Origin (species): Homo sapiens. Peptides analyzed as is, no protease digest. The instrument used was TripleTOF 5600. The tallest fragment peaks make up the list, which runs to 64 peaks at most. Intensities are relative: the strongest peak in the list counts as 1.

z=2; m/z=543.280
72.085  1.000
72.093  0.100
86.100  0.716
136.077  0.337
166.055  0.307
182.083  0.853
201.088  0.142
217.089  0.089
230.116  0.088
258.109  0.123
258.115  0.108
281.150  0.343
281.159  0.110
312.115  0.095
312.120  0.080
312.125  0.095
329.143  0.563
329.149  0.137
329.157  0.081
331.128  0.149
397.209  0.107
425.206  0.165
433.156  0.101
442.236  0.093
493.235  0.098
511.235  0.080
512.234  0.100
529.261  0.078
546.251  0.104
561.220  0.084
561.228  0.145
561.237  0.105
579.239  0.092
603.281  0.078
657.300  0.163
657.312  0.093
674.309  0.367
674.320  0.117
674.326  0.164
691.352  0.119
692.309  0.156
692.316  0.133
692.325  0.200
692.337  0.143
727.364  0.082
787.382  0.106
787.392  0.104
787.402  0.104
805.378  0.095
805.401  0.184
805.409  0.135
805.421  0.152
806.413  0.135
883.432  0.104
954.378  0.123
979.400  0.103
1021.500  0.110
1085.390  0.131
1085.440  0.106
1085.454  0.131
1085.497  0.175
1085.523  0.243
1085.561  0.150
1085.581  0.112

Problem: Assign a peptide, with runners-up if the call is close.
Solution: QEALSYLVY 99%

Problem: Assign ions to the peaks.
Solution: 182.08 y1, 329.14 b3, 674.31 b6-H2O, 281.15 y2, 136.08 Imm-Y, 692.33 b6, 425.21 b4-NH3, 1085.56 prec, 805.41 b7, 806.41 b7 13C, 258.11 b2, 787.40 b7-H2O, 512.23 b5-NH3, 442.24 b4, 230.12 a2, 312.12 b3-NH3, 529.26 b5

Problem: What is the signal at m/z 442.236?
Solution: m/z 442.236 = b4; the first 4 residues (QEAL), charge 1+.

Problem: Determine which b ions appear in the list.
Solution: b2, b3, b4, b5, b6 and b7.

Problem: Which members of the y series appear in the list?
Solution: y1 and y2.